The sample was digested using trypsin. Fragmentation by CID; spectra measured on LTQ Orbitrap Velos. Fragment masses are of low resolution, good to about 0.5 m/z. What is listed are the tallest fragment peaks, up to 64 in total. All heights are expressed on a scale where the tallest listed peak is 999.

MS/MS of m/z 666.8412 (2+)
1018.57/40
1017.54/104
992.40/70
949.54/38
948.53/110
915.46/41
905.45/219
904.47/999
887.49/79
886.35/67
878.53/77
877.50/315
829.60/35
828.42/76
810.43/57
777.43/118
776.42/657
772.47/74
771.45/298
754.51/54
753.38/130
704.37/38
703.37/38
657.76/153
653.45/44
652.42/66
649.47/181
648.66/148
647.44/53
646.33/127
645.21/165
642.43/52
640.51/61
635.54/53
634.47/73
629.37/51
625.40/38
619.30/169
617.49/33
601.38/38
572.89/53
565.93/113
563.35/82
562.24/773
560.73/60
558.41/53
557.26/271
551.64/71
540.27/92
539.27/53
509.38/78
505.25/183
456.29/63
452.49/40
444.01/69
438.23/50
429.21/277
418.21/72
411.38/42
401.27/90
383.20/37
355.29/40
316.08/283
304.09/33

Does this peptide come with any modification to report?
No reportable modification.

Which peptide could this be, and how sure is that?
SDLIQITGSNER
Estimated confidence: 99%

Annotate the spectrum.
{"904.47": "y8", "562.24": "y5", "776.42": "y7", "771.45": "b7", "316.08": "b3", "429.21": "b4", "557.26": "b5", "905.45": "y8 isotope", "505.25": "y4", "645.21": "y6-H2O", "657.76": "precursor-H2O 2+", "753.38": "b7-H2O", "777.43": "y7 isotope", "565.93": "y10 2+", "1017.54": "y9", "540.27": "b5-NH3", "401.27": "a4", "563.35": "y5 isotope", "828.42": "b8", "772.47": "b7 isotope", "418.21": "y3", "886.35": "y8-H2O", "652.42": "b6-H2O", "810.43": "b8-H2O", "558.41": "b5 isotope", "539.27": "b5-H2O", "642.43": "a6", "411.38": "b4-H2O", "915.46": "b9", "1018.57": "y9 isotope", "829.60": "b8 isotope", "304.09": "y2"}

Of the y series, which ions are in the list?
y2, y3, y4, y5, y7, y8, y9 and y10.

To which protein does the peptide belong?
Calcium-activated chloride channel regulator 1 (A0A8D0MK94), residues 356 to 367; the same sequence is also encoded elsewhere (other genes: 16).

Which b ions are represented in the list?
b3, b4, b5, b7, b8 and b9.

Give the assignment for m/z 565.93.
The ion y10 2+ gives the peak at m/z 565.93; it corresponds to the last 10 residues (LIQITGSNER), charge 2+.